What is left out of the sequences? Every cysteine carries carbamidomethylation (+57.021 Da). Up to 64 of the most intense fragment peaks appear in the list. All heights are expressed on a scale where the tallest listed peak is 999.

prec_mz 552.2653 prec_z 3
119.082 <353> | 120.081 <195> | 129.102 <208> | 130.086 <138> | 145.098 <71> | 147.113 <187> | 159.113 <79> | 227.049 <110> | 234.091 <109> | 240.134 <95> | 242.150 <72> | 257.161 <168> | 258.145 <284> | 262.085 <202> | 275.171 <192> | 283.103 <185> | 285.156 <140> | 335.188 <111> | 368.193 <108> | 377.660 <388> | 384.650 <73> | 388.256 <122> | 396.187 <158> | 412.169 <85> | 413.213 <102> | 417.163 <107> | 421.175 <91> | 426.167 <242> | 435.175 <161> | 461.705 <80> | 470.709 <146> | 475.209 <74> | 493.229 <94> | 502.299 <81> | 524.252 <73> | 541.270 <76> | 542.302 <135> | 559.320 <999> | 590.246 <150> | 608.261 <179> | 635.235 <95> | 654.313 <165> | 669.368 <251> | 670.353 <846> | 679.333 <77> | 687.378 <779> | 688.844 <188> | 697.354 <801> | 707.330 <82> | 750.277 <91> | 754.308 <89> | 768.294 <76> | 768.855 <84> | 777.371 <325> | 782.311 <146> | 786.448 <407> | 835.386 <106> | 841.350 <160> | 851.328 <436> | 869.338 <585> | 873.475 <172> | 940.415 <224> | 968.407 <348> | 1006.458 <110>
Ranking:
1) TCGRCFSVQGNLQK 99%
Monoisotopic mass: 1653.7715 Da | Intensity explained: 71% | Bond coverage: 12 of 13 | Protein's organism: Homo sapiens | Precursor neutral mass: 1653.774 Da | Stretches of unproven order: G3-R4
Explained peaks: 147.113 y1, 275.171 y2, 388.256 y3, 502.299 y4, 559.320 y5, 687.378 y6, 786.448 y7, 873.475 y8, 697.354 y12(2+), 777.371 y13(2+), 262.085 b2, 475.209 b4, 635.235 b5, 782.311 b6, 869.338 b7, 435.175 b7(2+), 968.407 b8, 129.102 y1-H2O, 130.086 y1-NH3, 257.161 y2-H2O, 258.145 y2-NH3, 670.353 y6-NH3, 688.844 y12-NH3(2+), 768.855 y13-NH3(2+), 851.328 b7-H2O, 426.167 b7-H2O(2+), 234.091 a2, 754.308 a6, 841.350 a7, 940.415 a8, 242.150 LQ internal, 285.156 VQG internal, 413.213 QGNL internal, 120.081 Imm-F

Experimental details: The sample is from Homo sapiens. Sample conditions: strain: U2OS; treatment: hydroxyurea; time: 2 h; extract: His10-SUMO-2 conjugate purification (denaturing). Proteins were digested with trypsin. MS/MS fragmentation: HCD.